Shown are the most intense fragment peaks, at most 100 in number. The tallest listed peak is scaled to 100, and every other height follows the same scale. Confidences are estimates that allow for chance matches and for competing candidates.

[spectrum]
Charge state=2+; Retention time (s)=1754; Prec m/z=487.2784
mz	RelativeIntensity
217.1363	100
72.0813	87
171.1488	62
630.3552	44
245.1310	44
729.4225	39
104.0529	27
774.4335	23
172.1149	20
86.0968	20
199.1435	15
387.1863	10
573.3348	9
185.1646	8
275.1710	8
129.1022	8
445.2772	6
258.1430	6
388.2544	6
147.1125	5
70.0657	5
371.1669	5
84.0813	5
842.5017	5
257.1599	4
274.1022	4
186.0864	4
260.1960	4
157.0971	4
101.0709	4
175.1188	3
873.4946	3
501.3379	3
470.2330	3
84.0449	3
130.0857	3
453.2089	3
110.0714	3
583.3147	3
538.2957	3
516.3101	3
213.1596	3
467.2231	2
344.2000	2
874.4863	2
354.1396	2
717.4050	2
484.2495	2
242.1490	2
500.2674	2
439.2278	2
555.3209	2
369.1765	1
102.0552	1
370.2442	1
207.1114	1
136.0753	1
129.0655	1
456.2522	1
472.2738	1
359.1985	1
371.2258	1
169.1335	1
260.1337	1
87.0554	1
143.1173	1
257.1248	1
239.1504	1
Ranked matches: {"MLVGGAGQIK": "99%"}
Modified residues: none; Formula: C42H76N12O12S; Precursor error: -0.4 ppm; Bonds covered: 9 of 9; Organism: Toxoplasma gondii; Neutral mass: 972.542 Da; Residues the ladder does not order: none
Assigned peaks: y1 +K 147.1125; y2 +I 260.1960; y3 +Q 388.2544; y4 +G 445.2772; y5 +A 516.3101; y6 +G 573.3348; y7 +G 630.3552; y8 +V 729.4225; y9 +L 842.5017; b2 +ML 245.1310; b3 +V 344.2000; y1-H2O 129.1022; y1-NH3 130.0857; y3-H2O 370.2442; y3-NH3 371.2258; a2 217.1363; internal-GA 129.0655; internal-VG 157.0971; internal-LV-CO 185.1646; internal-GQ 186.0864; internal-LV 213.1596; internal-QI 242.1490; internal-AGQ 257.1248; imm V 72.0813; imm Q-NH3 84.0449; imm K-NH3 84.0813; imm L/I 86.0968; imm Q 101.0709; imm M 104.0529

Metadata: organism=Toxoplasma gondii GT1. Enzyme used for proteolysis: trypsin. The peptides were measured on Q Exactive Plus.